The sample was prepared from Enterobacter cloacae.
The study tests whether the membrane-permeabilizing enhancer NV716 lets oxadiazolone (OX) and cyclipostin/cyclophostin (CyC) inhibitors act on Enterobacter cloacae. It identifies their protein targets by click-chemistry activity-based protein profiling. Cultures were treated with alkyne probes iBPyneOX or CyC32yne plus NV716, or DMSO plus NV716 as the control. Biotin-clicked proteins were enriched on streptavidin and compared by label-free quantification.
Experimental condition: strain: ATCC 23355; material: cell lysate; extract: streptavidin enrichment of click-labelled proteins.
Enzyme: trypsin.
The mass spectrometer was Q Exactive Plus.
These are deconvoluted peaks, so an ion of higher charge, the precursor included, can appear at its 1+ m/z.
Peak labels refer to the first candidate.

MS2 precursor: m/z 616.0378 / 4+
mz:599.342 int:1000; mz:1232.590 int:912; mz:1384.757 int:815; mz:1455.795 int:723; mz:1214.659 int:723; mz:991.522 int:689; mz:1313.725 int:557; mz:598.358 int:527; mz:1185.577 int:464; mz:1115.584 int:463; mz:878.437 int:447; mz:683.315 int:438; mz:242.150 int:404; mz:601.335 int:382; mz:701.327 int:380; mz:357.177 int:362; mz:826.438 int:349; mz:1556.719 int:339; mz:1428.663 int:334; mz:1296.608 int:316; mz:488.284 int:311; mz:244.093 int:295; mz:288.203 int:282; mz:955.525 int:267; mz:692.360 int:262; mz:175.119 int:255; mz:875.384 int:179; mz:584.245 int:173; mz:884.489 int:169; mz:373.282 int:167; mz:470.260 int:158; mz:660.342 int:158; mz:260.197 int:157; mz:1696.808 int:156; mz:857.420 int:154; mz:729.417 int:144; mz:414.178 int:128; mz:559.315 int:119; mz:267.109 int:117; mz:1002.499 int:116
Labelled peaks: -
Top candidate: no confident match